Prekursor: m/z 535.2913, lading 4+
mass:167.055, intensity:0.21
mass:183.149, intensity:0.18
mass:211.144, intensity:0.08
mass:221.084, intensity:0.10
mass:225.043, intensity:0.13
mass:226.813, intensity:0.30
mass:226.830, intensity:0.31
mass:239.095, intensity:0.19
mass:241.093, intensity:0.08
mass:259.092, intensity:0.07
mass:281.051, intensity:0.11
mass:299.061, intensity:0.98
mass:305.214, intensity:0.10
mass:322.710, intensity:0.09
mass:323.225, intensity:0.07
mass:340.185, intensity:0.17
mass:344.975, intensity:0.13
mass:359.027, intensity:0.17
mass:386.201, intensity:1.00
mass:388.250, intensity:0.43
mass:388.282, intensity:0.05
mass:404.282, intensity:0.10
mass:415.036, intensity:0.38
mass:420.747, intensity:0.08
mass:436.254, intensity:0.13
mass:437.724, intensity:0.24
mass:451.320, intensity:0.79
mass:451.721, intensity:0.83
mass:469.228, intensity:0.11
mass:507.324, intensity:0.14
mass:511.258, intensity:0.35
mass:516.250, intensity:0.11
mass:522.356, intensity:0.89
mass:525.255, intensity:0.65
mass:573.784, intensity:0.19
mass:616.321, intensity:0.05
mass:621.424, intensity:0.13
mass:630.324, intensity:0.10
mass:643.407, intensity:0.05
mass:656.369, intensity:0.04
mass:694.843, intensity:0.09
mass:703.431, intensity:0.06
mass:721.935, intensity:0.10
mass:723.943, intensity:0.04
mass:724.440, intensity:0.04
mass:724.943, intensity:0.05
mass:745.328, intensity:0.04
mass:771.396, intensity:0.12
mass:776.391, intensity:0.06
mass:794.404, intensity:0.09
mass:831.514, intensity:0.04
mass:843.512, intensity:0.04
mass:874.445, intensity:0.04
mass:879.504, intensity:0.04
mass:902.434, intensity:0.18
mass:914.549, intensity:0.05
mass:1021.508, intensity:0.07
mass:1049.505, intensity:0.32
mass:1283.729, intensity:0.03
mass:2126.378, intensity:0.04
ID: (tmtpro)-VHDDMFPLEEVAK(tmtpro)
Posterior probability: 99%
Other contenders: -
Mods: a TMTpro tag on the N-terminus and a TMTpro tag on K13
Chemical formula: C84[13C]14H154N18[15N]4O28S
Monoisotopic mass: 2137.1375 Da
Precursor error: -0.6 ppm
Share of listed intensity explained: 54%
Bond coverage: 11 of 12
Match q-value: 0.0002
Precursor neutral mass: 2137.136 Da
Fragment ions: 183.149 int(PL-CO); 211.144 int(PL); 259.092 int(EE); 305.214 cleaved tag; 340.185 int(PLE); 386.201 b4 2+; 404.282 b1; 451.320 y1; 451.721 b5 2+; 469.228 int(PLEE); 516.250 b6-H2O 2+; 522.356 y2; 525.255 b6 2+; 573.784 b7 2+; 621.424 y3; 630.324 b8 2+; 656.369 b3; 694.843 b9 2+; 771.396 b4; 874.445 a5; 879.504 y5; 902.434 b5; 1021.508 a6; 1049.505 b6

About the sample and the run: Protease: trypsin. Measurements were performed with Orbitrap Fusion Lumos as the instrument.